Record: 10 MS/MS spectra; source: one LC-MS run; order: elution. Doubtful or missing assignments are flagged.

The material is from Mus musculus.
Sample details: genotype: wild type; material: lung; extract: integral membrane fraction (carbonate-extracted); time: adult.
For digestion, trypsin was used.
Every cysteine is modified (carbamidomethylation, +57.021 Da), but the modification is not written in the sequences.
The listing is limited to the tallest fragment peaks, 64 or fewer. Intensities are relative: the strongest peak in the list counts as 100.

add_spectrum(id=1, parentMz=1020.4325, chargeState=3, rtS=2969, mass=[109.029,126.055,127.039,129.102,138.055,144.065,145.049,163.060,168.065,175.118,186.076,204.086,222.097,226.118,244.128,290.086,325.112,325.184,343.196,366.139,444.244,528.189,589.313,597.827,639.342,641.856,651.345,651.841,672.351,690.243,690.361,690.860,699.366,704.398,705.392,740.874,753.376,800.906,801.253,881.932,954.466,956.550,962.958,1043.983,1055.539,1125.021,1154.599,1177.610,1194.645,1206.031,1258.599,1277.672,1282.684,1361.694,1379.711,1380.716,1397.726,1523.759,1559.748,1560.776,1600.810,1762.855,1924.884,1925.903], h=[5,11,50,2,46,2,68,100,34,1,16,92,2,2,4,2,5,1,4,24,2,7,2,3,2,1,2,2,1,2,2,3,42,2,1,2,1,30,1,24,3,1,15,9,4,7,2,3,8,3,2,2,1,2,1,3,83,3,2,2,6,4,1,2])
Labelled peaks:
- y(1), 175.118
- b(2), 244.128
- b(3), 343.196
- b(4), 444.244
- b(6), 704.398
- b(2)-H2O, 226.118
- b(3)-H2O, 325.184
- HexNAc fragment, 138.055
- HexNAc fragment, 144.065
- HexNAc-2H2O, 168.065
- HexNAc-H2O, 186.076
- HexNAc, 204.086
- HexHexNAc, 366.139
- Hex2HexNAc, 528.189
- Y0^2, 597.827
- Y1^2, 699.366
- Y2^2, 800.906
- Y3^2, 881.932
- Y4^2, 962.958
- Y5^2, 1043.983
- Y0, 1194.645
- Y1, 1397.726
- Y2, 1600.810
- Y3, 1762.855
Candidate: DKVTFIN(+1864.63)TTR, 0.90
PTMs: an N-glycan of composition HexNAc2Hex9 on N7; Elemental formula: C122H203N17O72; Share of listed intensity explained: 60%; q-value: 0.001; Neutral mass: 3058.276 Da; Residues whose order the peaks leave open: D1-K2, F5-I6, N7-T9

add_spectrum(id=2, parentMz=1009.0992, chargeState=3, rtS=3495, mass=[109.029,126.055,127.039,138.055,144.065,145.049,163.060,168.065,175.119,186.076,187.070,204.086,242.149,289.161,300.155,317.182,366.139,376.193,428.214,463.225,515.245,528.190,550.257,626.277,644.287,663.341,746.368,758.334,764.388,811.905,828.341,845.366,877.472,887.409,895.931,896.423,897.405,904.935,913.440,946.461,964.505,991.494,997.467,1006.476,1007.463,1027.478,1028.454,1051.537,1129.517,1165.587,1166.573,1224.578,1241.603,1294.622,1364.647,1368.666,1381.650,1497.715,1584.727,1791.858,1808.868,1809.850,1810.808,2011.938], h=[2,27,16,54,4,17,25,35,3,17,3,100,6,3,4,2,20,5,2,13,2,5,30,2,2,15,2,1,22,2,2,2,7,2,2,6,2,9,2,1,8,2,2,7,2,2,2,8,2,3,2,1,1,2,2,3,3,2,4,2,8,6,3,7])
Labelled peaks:
- y(1), 175.119
- y(2), 289.161
- y(3), 376.193
- y(4), 463.225
- y(5), 550.257
- y(6), 663.341
- y(7), 764.388
- y(8), 877.472
- y(9), 964.505
- y(10), 1051.537
- y(11), 1165.587
- y(12), 1294.622
- y(13), 1381.650
- y(15)^2, 811.905
- b(2), 187.070
- b(3), 300.155
- b(4), 428.214
- b(5), 515.245
- b(6), 644.287
- b(7), 758.334
- b(8), 845.366
- b(6)-H2O, 626.277
- b(8)-NH3, 828.341
- b(10)-NH3, 1028.454
- b(12)-H2O, 1241.603
- HexNAc fragment, 138.055
- HexNAc fragment, 144.065
- HexNAc-2H2O, 168.065
- HexNAc-H2O, 186.076
- HexNAc, 204.086
- HexHexNAc, 366.139
- Hex2HexNAc, 528.190
- Y0^2, 904.935
- Y1^2, 1006.476
- Y0, 1808.868
- Y1, 2011.938
- internal LQ, 242.149
Candidate: GELQSEN(+1216.42)SSLTLSSSNR, 0.90
PTMs: an N-glycan of composition HexNAc2Hex5 on N7; Elemental formula: C117H197N25O67; Share of listed intensity explained: 75%; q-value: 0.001; Neutral mass: 3024.276 Da; Residues whose order the peaks leave open: G1-E2

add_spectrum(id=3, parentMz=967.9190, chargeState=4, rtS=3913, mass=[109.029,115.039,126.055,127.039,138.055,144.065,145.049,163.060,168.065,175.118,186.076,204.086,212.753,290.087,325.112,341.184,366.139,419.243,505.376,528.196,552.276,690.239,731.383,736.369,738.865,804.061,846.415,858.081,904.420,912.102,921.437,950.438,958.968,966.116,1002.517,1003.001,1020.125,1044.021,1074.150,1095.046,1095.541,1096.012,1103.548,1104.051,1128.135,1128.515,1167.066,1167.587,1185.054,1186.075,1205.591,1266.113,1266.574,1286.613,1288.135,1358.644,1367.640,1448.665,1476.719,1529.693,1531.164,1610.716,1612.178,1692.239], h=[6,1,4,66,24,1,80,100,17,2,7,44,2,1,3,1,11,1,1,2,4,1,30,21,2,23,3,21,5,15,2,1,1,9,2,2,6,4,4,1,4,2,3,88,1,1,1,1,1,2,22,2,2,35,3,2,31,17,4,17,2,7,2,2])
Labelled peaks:
- y(1), 175.118
- y(3), 419.243
- y(6), 731.383
- y(7), 846.415
- y(9), 1103.548
- y(9)^2, 552.276
- b(13)^2, 736.369
- HexNAc fragment, 138.055
- HexNAc fragment, 144.065
- HexNAc-2H2O, 168.065
- HexNAc-H2O, 186.076
- HexNAc, 204.086
- HexHexNAc, 366.139
- Hex2HexNAc, 528.196
- Y2^3, 804.061
- Y3^3, 858.081
- Y4^3, 912.102
- Y5^3, 966.116
- Y0^2, 1002.517
- Y1^2, 1104.051
- Y2^2, 1205.591
- Y3^2, 1286.613
- Y4^2, 1367.640
- Y5^2, 1448.665
- internal KDP, 341.184
Candidate: IRIN(+1864.63)TTSDEKDPTNPFR, 0.90
PTMs: an N-glycan of composition HexNAc2Hex9 on N4; Elemental formula: C155H254N28O85; Share of listed intensity explained: 55%; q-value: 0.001; Neutral mass: 3867.647 Da; Residues whose order the peaks leave open: I1-D8, E9-K10, P12-T13, P15-F16

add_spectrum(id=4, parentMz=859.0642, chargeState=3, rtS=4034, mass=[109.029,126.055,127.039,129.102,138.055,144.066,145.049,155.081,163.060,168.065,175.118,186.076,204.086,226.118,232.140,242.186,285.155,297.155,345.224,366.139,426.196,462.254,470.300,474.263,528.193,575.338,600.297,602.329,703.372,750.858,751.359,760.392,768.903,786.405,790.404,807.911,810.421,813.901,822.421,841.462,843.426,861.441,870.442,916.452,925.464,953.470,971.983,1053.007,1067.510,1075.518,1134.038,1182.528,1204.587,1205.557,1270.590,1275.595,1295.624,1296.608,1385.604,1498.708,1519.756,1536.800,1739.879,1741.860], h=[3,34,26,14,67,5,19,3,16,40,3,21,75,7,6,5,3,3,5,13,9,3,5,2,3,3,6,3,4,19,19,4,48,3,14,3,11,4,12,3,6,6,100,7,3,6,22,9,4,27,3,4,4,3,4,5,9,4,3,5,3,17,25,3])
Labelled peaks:
- y(1), 175.118
- y(2), 232.140
- y(3), 345.224
- y(4), 474.263
- y(5), 602.329
- y(6), 703.372
- y(7), 790.404
- y(8), 953.470
- y(9), 1067.510
- y(10), 1182.528
- y(11), 1295.624
- b(2), 242.186
- b(4), 470.300
- HexNAc fragment, 138.055
- HexNAc fragment, 144.066
- HexNAc-2H2O, 168.065
- HexNAc-H2O, 186.076
- HexNAc, 204.086
- HexHexNAc, 366.139
- Hex2HexNAc, 528.193
- Y0^2, 768.903
- Y1^2, 870.442
- Y2^2, 971.983
- Y3^2, 1053.007
- Y4^2, 1134.038
- Y0, 1536.800
- Y1, 1739.879
Candidate: IKLDN(+1038.38)YSTQELGR, 0.90
PTMs: an N-glycan of composition HexNAc2Hex3Fuc1 on N5; Elemental formula: C106H175N21O52; Share of listed intensity explained: 63%; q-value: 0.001; Neutral mass: 2574.171 Da; Residues whose order the peaks leave open: I1-K2

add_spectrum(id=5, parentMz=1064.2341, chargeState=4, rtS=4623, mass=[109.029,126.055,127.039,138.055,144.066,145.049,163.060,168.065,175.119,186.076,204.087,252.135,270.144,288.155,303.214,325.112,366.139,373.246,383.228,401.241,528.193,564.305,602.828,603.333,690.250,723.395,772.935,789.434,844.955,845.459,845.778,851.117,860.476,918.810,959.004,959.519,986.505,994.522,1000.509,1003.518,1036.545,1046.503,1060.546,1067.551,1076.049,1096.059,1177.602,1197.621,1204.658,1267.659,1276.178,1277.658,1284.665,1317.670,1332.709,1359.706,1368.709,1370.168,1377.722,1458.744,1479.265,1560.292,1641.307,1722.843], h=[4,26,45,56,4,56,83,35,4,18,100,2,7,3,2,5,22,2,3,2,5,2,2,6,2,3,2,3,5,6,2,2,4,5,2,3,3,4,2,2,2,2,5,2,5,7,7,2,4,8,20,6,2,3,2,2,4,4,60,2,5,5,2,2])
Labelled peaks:
- y(1), 175.119
- y(2), 303.214
- y(4), 603.333
- y(6), 789.434
- y(7), 860.476
- y(11), 1204.658
- y(11)^2, 602.828
- y(12), 1332.709
- y(13)^2, 723.395
- y(14)^2, 772.935
- y(16)^2, 844.955
- y(18)^2, 959.004
- y(19)^2, 994.522
- y(20)^2, 1076.049
- b(3), 288.155
- b(4), 401.241
- b(5), 564.305
- y(20)-NH3^2, 1067.551
- b(3)-H2O, 270.144
- b(4)-H2O, 383.228
- a(4), 373.246
- HexNAc fragment, 138.055
- HexNAc fragment, 144.066
- HexNAc-2H2O, 168.065
- HexNAc-H2O, 186.076
- HexNAc, 204.087
- HexHexNAc, 366.139
- Hex2HexNAc, 528.193
- Y0^3, 851.117
- Y1^3, 918.810
- Y2^3, 986.505
- Y0^2, 1276.178
- Y1^2, 1377.722
- Y2^2, 1479.265
- Y3^2, 1560.292
- Y4^2, 1641.307
- y(16)^2+i, 845.459
Candidate: VSTLYANN(+1702.58)GSVLQGSTVASVYHKR, 0.90
PTMs: an N-glycan of composition HexNAc2Hex8 on N8; Elemental formula: C175H285N35O86; Share of listed intensity explained: 59%; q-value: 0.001; Neutral mass: 4252.907 Da; Residues whose order the peaks leave open: V1-T3, G9-S10, G14-V17, S19-V20, Y21-H22

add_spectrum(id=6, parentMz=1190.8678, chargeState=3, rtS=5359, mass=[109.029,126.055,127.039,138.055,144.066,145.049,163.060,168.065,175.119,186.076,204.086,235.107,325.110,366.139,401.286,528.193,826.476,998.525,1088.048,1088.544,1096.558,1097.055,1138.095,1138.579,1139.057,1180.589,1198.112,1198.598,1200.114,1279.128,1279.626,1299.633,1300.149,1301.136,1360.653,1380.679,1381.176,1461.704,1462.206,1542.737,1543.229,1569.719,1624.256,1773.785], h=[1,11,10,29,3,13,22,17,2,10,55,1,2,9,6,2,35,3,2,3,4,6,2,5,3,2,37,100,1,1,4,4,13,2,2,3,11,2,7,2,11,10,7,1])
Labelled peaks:
- y(1), 175.119
- y(3), 401.286
- y(7), 826.476
- y(9), 998.525
- b(2), 235.107
- HexNAc fragment, 138.055
- HexNAc fragment, 144.066
- HexNAc-2H2O, 168.065
- HexNAc-H2O, 186.076
- HexNAc, 204.086
- HexHexNAc, 366.139
- Hex2HexNAc, 528.193
- Y0^2, 1096.558
- Y2^2, 1299.633
- Y0^2+i, 1097.055
Candidate: AYVFERN(+1378.48)QSVGDPNVDLIR, 0.90
PTMs: an N-glycan of composition HexNAc2Hex6 on N7; Elemental formula: C148H236N30O71; Share of listed intensity explained: 39%; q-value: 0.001; Neutral mass: 3569.582 Da; Residues whose order the peaks leave open: A1-Y2, V3-V10, G11-D12, P13-D16

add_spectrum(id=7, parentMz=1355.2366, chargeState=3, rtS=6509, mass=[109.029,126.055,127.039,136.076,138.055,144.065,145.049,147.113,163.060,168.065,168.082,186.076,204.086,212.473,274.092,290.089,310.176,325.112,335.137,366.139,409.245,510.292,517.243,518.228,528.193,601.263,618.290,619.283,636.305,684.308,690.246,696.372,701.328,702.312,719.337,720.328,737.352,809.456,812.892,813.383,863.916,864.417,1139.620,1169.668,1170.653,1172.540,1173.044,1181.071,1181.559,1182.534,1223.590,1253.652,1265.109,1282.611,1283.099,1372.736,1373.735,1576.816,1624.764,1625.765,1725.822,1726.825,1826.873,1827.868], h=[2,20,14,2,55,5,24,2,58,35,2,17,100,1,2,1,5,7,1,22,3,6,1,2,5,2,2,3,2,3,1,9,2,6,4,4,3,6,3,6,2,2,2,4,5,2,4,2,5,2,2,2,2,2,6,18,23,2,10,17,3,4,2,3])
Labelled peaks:
- y(1), 147.113
- y(2), 310.176
- y(3), 409.245
- y(4), 510.292
- y(5), 696.372
- y(6), 809.456
- y(10), 1253.652
- y(13), 1624.764
- y(13)^2, 812.892
- y(14), 1725.822
- y(15), 1826.873
- b(3), 335.137
- b(6), 636.305
- b(7), 737.352
- b(5)-H2O, 517.243
- b(5)-NH3, 518.228
- b(6)-H2O, 618.290
- b(6)-NH3, 619.283
- b(7)-H2O, 719.337
- b(7)-NH3, 720.328
- HexNAc fragment, 138.055
- HexNAc fragment, 144.065
- HexNAc-2H2O, 168.065
- HexNAc-H2O, 186.076
- HexNAc, 204.086
- HexHexNAc, 366.139
- Hex2HexNAc, 528.193
- Y0^2, 1181.071
- Y1^2, 1282.611
- immonium Y, 136.076
- y(13)+i, 1625.765
- y(14)+i, 1726.825
- y(15)+i, 1827.868
Candidate: YN(+1702.58)GSLTTPNCDETVIWTVYK, 0.90
PTMs: an N-glycan of composition HexNAc2Hex8 on N2; Elemental formula: C169H263N27O85S; Share of listed intensity explained: 59%; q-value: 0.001; Neutral mass: 4062.688 Da; Residues whose order the peaks leave open: Y1-G3, S4-L5, P8-C10, D11-V14

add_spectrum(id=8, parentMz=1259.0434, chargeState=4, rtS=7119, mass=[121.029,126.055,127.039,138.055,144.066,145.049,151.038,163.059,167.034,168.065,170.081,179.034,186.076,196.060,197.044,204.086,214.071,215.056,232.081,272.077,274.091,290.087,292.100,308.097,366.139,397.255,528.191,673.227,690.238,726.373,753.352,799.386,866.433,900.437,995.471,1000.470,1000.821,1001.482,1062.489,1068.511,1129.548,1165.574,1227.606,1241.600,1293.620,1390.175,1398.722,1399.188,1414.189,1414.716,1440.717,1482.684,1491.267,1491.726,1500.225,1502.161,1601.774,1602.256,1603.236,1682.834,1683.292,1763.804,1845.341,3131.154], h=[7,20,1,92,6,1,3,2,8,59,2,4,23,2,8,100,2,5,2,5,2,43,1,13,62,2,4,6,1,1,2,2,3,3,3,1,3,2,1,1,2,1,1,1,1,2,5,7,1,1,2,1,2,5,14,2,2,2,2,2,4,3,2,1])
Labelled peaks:
- y(3), 397.255
- y(7), 799.386
- y(8), 900.437
- y(10), 1129.548
- b(7), 753.352
- b(8), 866.433
- b(9), 995.471
- b(11), 1165.574
- b(12), 1293.620
- b(13), 1440.717
- HexNAc fragment, 138.055
- HexNAc fragment, 144.066
- HexNAc-2H2O, 168.065
- HexNAc-H2O, 186.076
- HexNAc, 204.086
- NeuGc-H2O, 290.087
- NeuGc, 308.097
- HexHexNAc, 366.139
- Hex2HexNAc, 528.191
- Y1^2, 1500.225
- Y2^2, 1601.774
- Y4^2, 1763.804
Candidate: GDTHTQILEGLQFNLTQTSEADIHK with an N-glycan of about 2237 Da, composition not settled, 0.90
Neutral mass: 5032.144 Da

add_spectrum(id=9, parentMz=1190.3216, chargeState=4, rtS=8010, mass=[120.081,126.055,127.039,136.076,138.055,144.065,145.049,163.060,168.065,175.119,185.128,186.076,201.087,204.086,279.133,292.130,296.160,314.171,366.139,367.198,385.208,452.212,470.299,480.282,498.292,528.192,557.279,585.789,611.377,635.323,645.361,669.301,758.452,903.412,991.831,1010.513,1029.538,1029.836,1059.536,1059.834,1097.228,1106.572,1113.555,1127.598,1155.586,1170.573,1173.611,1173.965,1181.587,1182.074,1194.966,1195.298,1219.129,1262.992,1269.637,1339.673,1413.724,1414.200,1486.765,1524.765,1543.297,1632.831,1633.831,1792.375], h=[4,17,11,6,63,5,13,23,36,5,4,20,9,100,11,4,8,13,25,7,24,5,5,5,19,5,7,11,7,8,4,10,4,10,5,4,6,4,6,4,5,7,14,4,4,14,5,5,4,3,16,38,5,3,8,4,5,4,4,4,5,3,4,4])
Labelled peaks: -
Candidate: unassigned
Neutral mass: 4757.257 Da

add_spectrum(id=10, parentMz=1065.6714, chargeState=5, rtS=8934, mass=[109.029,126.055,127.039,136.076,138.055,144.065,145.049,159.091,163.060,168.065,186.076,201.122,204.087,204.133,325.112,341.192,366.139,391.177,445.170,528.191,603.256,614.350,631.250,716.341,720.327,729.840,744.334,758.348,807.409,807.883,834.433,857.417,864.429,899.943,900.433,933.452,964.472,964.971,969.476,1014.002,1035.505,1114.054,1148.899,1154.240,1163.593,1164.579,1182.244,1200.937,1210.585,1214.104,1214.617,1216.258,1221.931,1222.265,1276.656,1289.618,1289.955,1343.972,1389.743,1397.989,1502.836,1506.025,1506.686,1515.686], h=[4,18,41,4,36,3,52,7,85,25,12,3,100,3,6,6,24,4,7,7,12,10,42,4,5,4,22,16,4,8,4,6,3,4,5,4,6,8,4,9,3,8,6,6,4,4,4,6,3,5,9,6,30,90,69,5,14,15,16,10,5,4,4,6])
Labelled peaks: -
Candidate: unknown
Neutral mass: 5323.321 Da